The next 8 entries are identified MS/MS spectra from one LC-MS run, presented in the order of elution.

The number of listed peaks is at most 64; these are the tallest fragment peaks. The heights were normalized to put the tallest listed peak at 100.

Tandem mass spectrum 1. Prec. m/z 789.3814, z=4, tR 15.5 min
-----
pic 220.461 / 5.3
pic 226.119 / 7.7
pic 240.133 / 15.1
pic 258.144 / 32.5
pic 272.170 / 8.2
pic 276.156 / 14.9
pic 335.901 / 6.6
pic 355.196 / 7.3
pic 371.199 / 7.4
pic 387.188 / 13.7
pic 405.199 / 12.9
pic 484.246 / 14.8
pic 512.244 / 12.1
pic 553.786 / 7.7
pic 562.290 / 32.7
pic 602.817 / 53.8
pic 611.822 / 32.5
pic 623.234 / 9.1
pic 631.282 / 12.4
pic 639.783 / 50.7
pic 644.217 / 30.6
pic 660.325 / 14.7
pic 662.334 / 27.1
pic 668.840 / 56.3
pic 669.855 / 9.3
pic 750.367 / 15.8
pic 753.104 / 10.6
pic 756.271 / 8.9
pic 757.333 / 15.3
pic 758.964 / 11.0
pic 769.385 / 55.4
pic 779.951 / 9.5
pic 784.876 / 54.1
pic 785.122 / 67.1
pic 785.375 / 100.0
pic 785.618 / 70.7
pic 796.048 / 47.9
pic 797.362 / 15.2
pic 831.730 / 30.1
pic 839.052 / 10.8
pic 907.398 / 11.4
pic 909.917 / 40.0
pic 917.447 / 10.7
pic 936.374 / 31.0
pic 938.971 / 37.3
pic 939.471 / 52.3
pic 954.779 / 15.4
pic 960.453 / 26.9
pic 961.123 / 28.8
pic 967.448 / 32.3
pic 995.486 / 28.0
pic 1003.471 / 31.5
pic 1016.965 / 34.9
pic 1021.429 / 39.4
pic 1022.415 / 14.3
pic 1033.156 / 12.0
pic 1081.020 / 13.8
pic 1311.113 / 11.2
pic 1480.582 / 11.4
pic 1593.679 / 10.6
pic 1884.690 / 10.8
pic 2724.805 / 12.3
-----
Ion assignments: 276.156 is y2; 405.199 is y3; 662.334 is y5; 1021.429 is y8; 639.783 is y10 2+; 797.362 is y13 2+; 909.917 is y15 2+; 796.048 is y20 3+; 839.052 is y21 3+; 512.244 is b4; 769.385 is b6; 995.486 is b8; 562.290 is b9 2+; 611.822 is b10 2+; 668.840 is b11 2+; 938.971 is b16 2+; 750.367 is b19 3+; 831.730 is b21 3+; 917.447 is b23 3+; 960.453 is b24 3+; 1003.471 is b25 3+; 258.144 is y2-H2O; 387.188 is y3-H2O; 631.282 is y10-NH3 2+; 553.786 is b9-NH3 2+; 602.817 is b10-H2O 2+; 660.325 is b11-NH3 2+; 784.876 is precursor-H2O 4+; 785.122 is precursor-NH3 4+; 226.119 is internal PQ; 355.196 is internal KEP; 785.375 is precursor-NH3 4+ M+1; 939.471 is b16 2+ M+1
Proposed peptide: RPEEKEPEKVNPQISDEKDEDEKEEK
Estimated probability: 99%
PTMs: none | Calculated monoisotopic mass: 3153.4950 Da | Bonds covered: 15 of 25 | Taxon: Homo sapiens

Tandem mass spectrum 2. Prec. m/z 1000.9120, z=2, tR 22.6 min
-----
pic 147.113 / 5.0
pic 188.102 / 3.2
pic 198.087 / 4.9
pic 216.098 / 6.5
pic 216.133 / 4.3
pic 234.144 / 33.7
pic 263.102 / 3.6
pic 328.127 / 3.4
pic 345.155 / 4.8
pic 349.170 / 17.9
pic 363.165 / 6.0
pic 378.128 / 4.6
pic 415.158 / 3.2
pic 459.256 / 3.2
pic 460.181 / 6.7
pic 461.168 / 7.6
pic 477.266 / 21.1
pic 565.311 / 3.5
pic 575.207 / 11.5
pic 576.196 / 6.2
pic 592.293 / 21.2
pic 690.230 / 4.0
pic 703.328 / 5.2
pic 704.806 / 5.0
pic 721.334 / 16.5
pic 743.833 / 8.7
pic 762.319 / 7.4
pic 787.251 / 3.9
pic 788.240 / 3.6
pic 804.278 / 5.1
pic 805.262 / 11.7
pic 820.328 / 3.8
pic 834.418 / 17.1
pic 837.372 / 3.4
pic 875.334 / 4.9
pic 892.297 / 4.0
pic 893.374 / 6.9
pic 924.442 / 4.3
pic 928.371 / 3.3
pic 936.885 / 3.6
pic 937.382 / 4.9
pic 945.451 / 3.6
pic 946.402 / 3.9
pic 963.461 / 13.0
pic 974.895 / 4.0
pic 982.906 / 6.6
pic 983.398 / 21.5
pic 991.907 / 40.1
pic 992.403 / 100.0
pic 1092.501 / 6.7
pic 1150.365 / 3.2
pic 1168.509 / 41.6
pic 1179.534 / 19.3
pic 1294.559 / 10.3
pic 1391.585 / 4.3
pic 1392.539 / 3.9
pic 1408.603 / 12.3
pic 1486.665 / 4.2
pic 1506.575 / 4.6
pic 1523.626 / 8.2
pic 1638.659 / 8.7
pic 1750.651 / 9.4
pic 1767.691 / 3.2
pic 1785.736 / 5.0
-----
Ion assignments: 147.113 is y1; 234.144 is y2; 349.170 is y3; 477.266 is y4; 592.293 is y5; 721.334 is y6; 834.418 is y7; 963.461 is y8; 1092.501 is y9; 1179.534 is y10; 1294.559 is y11; 1408.603 is y12; 704.806 is y12 2+; 1523.626 is y13; 762.319 is y13 2+; 1638.659 is y14; 1785.736 is y15; 893.374 is y15 2+; 936.885 is y16 2+; 216.098 is b2; 363.165 is b3; 1767.691 is b15; 216.133 is y2-H2O; 459.256 is y4-H2O; 703.328 is y6-H2O; 945.451 is y8-H2O; 1391.585 is y12-NH3; 928.371 is y16-NH3 2+; 198.087 is b2-H2O; 345.155 is b3-H2O; 460.181 is b4-H2O; 461.168 is b4-NH3; 575.207 is b5-H2O; 576.196 is b5-NH3; 690.230 is b6-NH3; 804.278 is b7-H2O; 805.262 is b7-NH3; 892.297 is b8-NH3; 1750.651 is b15-NH3; 875.334 is b15-H2O 2+; 188.102 is a2; 991.907 is precursor-H2O 2+; 992.403 is precursor-NH3 2+; 263.102 is internal FD; 378.128 is internal FDD; 937.382 is y16 2+ M+1
Proposed peptide: QSFDDNDSEELEDKDSK
Estimated probability: 99%
PTMs: none | Calculated monoisotopic mass: 1999.8131 Da | Bonds covered: 16 of 16 | Taxon: Homo sapiens

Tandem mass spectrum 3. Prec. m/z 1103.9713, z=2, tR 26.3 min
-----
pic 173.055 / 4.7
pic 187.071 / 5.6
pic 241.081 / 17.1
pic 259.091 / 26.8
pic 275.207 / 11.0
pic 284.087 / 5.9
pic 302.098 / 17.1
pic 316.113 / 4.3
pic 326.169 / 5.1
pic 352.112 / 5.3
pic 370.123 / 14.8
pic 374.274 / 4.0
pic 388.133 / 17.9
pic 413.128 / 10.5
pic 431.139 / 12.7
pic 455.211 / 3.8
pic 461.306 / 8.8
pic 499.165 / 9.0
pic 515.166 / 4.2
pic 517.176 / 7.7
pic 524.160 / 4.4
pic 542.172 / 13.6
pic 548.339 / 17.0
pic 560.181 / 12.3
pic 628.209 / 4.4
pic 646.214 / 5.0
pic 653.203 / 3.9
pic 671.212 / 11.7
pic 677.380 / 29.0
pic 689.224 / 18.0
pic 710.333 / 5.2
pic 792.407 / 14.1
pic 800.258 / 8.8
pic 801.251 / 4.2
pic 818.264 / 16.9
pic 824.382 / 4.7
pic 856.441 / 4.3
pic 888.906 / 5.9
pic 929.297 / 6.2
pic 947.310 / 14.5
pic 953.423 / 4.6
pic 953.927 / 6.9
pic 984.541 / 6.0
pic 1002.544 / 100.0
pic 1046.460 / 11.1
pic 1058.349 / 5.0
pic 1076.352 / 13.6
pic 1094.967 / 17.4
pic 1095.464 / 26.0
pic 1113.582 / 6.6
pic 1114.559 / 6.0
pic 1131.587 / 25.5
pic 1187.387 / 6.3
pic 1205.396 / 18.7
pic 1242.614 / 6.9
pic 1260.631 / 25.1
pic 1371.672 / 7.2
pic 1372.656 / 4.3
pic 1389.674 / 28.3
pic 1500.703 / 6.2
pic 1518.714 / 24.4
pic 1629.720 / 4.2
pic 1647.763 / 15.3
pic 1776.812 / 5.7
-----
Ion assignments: 275.207 is y2; 374.274 is y3; 461.306 is y4; 548.339 is y5; 677.380 is y6; 792.407 is y7; 1002.544 is y9; 1131.587 is y10; 1260.631 is y11; 1389.674 is y12; 1518.714 is y13; 1647.763 is y14; 824.382 is y14 2+; 1776.812 is y15; 888.906 is y15 2+; 953.423 is y16 2+; 1046.460 is y18 2+; 173.055 is b2; 302.098 is b3; 431.139 is b4; 560.181 is b5; 689.224 is b6; 818.264 is b7; 947.310 is b8; 1076.352 is b9; 1205.396 is b10; 984.541 is y9-H2O; 1113.582 is y10-H2O; 1114.559 is y10-NH3; 1242.614 is y11-H2O; 1371.672 is y12-H2O; 1372.656 is y12-NH3; 1500.703 is y13-H2O; 284.087 is b3-H2O; 413.128 is b4-H2O; 542.172 is b5-H2O; 671.212 is b6-H2O; 800.258 is b7-H2O; 929.297 is b8-H2O; 1058.349 is b9-H2O; 1187.387 is b10-H2O; 1094.967 is precursor-H2O 2+; 1095.464 is precursor-NH3 2+; 187.071 is internal GE; 241.081 is internal EE-H2O; 259.091 is internal EE; 316.113 is internal GEE; 326.169 is internal PLD; 370.123 is internal EEE-H2O; 388.133 is internal EEE; 455.211 is internal EPLD; 517.176 is internal EEEE; 953.927 is y16 2+ M+1
Proposed peptide: DGEEEEEEEEPLDESSVKK
Estimated probability: 99%
PTMs: none | Calculated monoisotopic mass: 2205.9285 Da | Bonds covered: 16 of 18 | Taxon: Homo sapiens

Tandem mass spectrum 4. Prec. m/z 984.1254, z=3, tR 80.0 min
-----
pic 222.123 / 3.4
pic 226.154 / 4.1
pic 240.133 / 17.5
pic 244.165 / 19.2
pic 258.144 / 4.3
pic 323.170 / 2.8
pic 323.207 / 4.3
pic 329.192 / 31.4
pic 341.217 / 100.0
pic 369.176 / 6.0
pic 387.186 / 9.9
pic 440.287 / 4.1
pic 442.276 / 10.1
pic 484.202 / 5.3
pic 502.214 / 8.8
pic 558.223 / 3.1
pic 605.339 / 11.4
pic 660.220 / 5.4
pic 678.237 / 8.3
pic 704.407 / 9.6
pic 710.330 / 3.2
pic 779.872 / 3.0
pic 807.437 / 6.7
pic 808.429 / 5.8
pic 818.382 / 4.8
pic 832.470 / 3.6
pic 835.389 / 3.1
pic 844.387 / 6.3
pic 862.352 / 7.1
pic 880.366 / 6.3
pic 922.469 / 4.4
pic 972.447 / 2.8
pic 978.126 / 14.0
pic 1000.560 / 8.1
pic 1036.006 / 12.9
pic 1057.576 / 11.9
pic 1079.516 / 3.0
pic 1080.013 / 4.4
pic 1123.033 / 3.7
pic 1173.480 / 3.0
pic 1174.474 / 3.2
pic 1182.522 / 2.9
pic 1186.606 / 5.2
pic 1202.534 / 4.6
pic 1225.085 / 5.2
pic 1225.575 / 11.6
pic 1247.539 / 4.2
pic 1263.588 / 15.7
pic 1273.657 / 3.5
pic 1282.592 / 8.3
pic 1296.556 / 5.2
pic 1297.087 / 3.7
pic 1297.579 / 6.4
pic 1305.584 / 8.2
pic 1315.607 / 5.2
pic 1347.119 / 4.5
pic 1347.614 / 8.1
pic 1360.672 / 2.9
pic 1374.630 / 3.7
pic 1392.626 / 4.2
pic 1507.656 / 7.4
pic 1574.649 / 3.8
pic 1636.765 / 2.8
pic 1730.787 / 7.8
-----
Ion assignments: 244.165 is y2; 341.217 is y3; 440.287 is y4; 807.437 is y7; 922.469 is y8; 1263.588 is y11; 1392.626 is y12; 1507.656 is y13; 818.382 is y14 2+; 1036.006 is y18 2+; 1079.516 is y19 2+; 1123.033 is y20 2+; 1225.085 is y22 2+; 1282.592 is y23 2+; 1347.119 is y24 2+; 258.144 is b2; 387.186 is b3; 502.214 is b4; 880.366 is b8; 1202.534 is b11; 1315.607 is b12; 779.872 is b14 2+; 844.387 is b15 2+; 1182.522 is b21 2+; 1305.584 is b23 2+; 226.154 is y2-H2O; 323.207 is y3-H2O; 1374.630 is y12-H2O; 240.133 is b2-H2O; 369.176 is b3-H2O; 484.202 is b4-H2O; 862.352 is b8-H2O; 835.389 is b15-H2O 2+; 1247.539 is b22-NH3 2+; 1296.556 is b23-H2O 2+; 978.126 is precursor-H2O 3+; 323.170 is internal PPQ; 1080.013 is y19 2+ M+1; 1347.614 is y24 2+ M+1
Proposed peptide: EKEN[Deamidated]GFSSPPQIKDEPEDDGYFVPPK
Estimated probability: 99%
PTMs: deamidation on N4 | Calculated monoisotopic mass: 2949.3556 Da | Bonds covered: 17 of 25 | Taxon: Homo sapiens

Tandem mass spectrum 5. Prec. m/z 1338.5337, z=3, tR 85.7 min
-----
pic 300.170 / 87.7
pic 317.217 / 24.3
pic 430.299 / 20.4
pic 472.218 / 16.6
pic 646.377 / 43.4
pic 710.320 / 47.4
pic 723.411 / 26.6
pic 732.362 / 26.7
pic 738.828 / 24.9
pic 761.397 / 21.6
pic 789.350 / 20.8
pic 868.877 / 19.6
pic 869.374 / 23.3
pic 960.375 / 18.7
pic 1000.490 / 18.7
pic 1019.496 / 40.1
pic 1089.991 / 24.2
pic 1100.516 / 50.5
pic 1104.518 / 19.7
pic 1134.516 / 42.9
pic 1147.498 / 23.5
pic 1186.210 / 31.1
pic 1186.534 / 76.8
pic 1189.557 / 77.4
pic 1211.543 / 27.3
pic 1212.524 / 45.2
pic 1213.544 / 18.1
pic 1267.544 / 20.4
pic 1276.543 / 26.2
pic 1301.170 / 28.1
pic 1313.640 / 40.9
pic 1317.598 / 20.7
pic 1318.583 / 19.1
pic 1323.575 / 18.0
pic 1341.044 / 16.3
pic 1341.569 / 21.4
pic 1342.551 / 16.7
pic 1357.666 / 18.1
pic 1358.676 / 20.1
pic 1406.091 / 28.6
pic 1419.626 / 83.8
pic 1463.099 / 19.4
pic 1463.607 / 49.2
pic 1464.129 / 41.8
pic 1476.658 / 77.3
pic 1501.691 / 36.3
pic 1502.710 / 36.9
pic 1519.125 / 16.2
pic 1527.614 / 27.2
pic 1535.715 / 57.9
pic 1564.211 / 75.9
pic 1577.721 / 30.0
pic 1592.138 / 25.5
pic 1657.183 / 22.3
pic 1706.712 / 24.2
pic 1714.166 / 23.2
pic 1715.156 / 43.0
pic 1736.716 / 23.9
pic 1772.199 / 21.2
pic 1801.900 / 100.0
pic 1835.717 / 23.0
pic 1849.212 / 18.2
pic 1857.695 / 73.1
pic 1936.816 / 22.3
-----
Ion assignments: 317.217 is y3; 430.299 is y4; 646.377 is y6; 761.397 is y7; 1019.496 is y9; 1134.516 is y10; 1419.626 is y13; 710.320 is y13 2+; 1476.658 is y14; 738.828 is y14 2+; 1577.721 is y15; 789.350 is y15 2+; 1706.712 is y16; 1936.816 is y18; 1089.991 is y20 2+; 1147.498 is y21 2+; 1276.543 is y23 2+; 1341.044 is y24 2+; 1463.099 is y26 2+; 1527.614 is y27 2+; 1592.138 is y28 2+; 1714.166 is y30 2+; 1857.695 is y33 2+; 300.170 is b2; 472.218 is b4; 960.375 is b8; 1849.212 is b32 2+; 1267.544 is y23-H2O 2+; 1519.125 is y27-NH3 2+; 1463.607 is y26 2+ M+1
Proposed peptide: LWGDDDEEEDEEEEDNKTEETGPGMDEEDSELVAK
Estimated probability: 99%
PTMs: none | Calculated monoisotopic mass: 4012.5811 Da | Bonds covered: 21 of 34 | Taxon: Homo sapiens

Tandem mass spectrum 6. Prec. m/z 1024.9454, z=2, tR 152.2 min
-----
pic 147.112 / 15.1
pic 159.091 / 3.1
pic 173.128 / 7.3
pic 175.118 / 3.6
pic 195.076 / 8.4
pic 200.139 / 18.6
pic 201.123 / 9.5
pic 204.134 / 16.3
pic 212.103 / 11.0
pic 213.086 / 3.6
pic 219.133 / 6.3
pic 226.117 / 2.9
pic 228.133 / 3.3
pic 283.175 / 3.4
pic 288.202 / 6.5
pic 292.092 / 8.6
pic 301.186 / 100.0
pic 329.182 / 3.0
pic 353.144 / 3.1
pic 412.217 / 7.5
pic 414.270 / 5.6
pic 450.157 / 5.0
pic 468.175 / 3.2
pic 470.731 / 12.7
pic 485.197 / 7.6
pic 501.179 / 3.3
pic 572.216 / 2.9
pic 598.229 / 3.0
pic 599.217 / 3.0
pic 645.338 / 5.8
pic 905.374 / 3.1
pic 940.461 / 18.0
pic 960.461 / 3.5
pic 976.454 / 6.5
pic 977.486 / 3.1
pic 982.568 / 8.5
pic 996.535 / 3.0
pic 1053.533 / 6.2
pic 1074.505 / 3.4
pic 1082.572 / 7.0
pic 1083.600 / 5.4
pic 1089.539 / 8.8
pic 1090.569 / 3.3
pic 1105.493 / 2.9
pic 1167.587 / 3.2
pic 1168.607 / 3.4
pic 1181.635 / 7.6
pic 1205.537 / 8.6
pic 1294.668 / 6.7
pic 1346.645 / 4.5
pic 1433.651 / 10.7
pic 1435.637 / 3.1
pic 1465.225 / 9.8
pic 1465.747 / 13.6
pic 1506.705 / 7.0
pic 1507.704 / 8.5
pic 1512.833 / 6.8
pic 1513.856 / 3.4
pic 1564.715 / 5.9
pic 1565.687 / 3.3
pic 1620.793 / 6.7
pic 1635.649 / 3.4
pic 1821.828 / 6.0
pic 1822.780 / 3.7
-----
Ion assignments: 147.112 is y1; 204.134 is y2; 301.186 is y3; 414.270 is y4; 645.338 is y6; 960.461 is y8; 1074.505 is y9; 1205.537 is y10; 1433.651 is y12; 212.103 is b2; 485.197 is b5; 283.175 is y3-H2O; 195.076 is b2-NH3; 468.175 is b5-NH3; 598.229 is b6-H2O; 599.217 is b6-NH3; 213.086 is internal PD; 159.091 is Imm-W
Proposed peptide: NPDGTMN[Deamidated]LMNWEC[Carbamidomethyl]AIPGK
Estimated probability: 99%
PTMs: deamidation on N7 and carbamidomethylation on C13 | Calculated monoisotopic mass: 2047.8802 Da | Bonds covered: 11 of 17 | Taxon: Homo sapiens

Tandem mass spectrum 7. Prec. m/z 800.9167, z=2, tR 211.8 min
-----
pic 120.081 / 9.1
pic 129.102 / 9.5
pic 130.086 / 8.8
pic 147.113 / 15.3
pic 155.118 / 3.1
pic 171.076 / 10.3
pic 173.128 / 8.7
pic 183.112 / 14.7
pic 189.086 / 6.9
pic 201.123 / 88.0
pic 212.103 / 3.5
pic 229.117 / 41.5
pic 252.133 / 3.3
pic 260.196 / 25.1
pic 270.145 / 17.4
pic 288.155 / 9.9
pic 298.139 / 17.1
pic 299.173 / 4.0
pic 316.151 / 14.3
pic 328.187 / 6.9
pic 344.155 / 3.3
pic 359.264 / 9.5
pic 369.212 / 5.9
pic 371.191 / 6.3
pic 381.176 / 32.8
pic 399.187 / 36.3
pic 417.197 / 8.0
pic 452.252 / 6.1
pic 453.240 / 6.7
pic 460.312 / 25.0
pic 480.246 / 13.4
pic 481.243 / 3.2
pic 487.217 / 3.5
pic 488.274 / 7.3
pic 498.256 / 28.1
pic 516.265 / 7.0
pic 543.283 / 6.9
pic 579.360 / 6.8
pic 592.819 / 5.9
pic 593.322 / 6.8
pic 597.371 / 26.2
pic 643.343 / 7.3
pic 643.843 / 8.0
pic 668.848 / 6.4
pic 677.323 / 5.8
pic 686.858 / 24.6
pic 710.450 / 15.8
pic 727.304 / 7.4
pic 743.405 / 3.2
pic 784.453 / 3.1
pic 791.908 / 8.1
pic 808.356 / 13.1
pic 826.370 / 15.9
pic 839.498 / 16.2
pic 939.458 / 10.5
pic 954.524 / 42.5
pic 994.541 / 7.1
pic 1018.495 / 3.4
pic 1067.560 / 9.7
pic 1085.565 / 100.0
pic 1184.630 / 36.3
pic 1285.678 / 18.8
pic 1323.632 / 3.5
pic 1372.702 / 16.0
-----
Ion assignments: 147.113 is y1; 260.196 is y2; 359.264 is y3; 460.312 is y4; 597.371 is y5; 710.450 is y6; 839.498 is y7; 954.524 is y8; 1085.565 is y9; 543.283 is y9 2+; 1184.630 is y10; 592.819 is y10 2+; 1285.678 is y11; 643.343 is y11 2+; 1372.702 is y12; 686.858 is y12 2+; 743.405 is y13 2+; 229.117 is b2; 316.151 is b3; 417.197 is b4; 516.265 is b5; 129.102 is y1-H2O; 130.086 is y1-NH3; 579.360 is y5-H2O; 1067.560 is y9-H2O; 298.139 is b3-H2O; 399.187 is b4-H2O; 498.256 is b5-H2O; 1323.632 is b12-H2O; 201.123 is a2; 288.155 is a3; 791.908 is precursor-H2O 2+; 171.076 is internal ST-H2O; 189.086 is internal ST; 481.243 is internal EIHT; 593.322 is y10 2+ M+1; 643.843 is y11 2+ M+1
Proposed peptide: N[Deamidated]LSTVMDEIHTVLK
Estimated probability: 99%
PTMs: deamidation on N1 | Calculated monoisotopic mass: 1599.8178 Da | Bonds covered: 13 of 13 | Taxon: Homo sapiens

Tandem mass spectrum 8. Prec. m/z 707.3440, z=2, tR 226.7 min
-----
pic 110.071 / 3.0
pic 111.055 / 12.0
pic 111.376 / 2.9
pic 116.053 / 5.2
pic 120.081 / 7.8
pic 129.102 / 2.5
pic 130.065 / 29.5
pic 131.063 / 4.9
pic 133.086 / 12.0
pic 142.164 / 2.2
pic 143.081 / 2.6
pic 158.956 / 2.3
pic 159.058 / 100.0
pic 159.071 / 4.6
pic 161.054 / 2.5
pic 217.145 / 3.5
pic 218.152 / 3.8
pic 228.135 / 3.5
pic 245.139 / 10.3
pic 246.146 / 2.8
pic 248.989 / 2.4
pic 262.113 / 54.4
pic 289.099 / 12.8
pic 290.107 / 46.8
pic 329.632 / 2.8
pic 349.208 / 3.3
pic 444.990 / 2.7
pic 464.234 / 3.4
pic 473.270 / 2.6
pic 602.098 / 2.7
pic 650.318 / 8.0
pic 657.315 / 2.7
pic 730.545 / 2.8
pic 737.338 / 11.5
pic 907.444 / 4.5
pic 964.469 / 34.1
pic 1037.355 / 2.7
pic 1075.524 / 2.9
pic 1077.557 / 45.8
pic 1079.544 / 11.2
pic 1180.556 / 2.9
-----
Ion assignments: 349.208 is y3; 464.234 is y4; 650.318 is y5; 737.338 is y6; 907.444 is y8; 964.469 is y9; 1077.557 is y10; 129.102 is y1-H2O; 228.135 is internal IGG; 120.081 is Imm-F
Proposed peptide: [Acetyl]-M[Oxidation]FIGGLSWDTTK
Estimated probability: 90%
PTMs: acetylation on the N-terminus and oxidation on M1 | Calculated monoisotopic mass: 1412.6646 Da | Bonds covered: 7 of 11 | Taxon: Homo sapiens

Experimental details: This sample is of Homo sapiens origin. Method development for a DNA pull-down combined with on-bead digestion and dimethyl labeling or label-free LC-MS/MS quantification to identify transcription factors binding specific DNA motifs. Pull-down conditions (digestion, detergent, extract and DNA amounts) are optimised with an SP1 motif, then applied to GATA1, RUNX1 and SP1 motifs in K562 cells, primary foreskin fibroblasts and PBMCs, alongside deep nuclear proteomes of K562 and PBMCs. Experimental condition: strain: K562; treatment: none (nuclear proteome); extract: nuclear extract, FASP digest; method: label-free, SAX fractionation; fraction: SAX pH 3. Cleavage enzyme: trypsin. For these spectra the fragmentation method was HCD.